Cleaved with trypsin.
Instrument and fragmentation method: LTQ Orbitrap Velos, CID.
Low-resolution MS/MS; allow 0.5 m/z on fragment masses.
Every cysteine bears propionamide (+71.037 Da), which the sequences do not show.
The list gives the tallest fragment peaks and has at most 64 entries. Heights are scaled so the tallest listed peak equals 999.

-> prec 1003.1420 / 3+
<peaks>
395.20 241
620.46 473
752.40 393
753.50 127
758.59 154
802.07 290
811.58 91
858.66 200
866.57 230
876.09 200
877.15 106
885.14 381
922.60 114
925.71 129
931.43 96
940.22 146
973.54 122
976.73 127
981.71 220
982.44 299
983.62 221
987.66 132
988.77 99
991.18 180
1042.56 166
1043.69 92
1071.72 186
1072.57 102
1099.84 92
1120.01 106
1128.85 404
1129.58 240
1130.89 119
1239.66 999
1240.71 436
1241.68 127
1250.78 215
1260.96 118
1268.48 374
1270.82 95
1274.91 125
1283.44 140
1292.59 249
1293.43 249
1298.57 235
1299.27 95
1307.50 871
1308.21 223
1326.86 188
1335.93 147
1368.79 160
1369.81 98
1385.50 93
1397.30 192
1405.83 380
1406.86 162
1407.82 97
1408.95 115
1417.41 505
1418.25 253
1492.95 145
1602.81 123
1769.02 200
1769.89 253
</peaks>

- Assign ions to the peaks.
  y3 +GYR 395.20
y6 +PFL 752.40
y7 +N 866.57
y10 +PEM[Oxidation] 1239.66
y10(2+) 620.46
y11 +E 1368.79
y12(2+) +M[Oxidation] 758.59
y13 +S 1602.81
y13(2+) 802.07
y14(2+) +L 858.66
y15(2+) +Y 940.22
y22(2+) 1283.44
y24(2+) +DI 1397.30
b10 1042.56
b11 +S 1129.58
b12 +Y 1292.59
b13 +L 1405.83
b14 +S 1492.95
b16 +M[Oxidation]E 1769.02
b16(2+) 885.14
b19(2+) +PEM[Oxidation] 1071.72
b20(2+) +N 1128.85
b22(2+) +PF 1250.78
b23(2+) +L 1307.50
b24(2+) +G 1335.93
b25(2+) +Y 1417.41
b15-H2O(2+) 811.58
b16-H2O(2+) 876.09
b24-H2O(2+) 1326.86
y6+i 753.50
b10+i 1043.69
y10+i 1240.71
b12+i 1293.43
y11+i 1369.81
b13+i 1406.86
b16+i 1769.89

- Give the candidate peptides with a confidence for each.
  1) TLDIGGDKELSYLSM[Oxidation]EPEM[Oxidation]NPFLGYR, very strong

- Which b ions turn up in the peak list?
  b10, b11, b12, b13, b14, b16, b19, b20, b22, b23, b24 and b25.

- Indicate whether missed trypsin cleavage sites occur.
  1, namely after K8.

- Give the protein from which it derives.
  Phosphoenolpyruvate-protein phosphotransferase (ptsI, Q183J1), residues 332 to 357.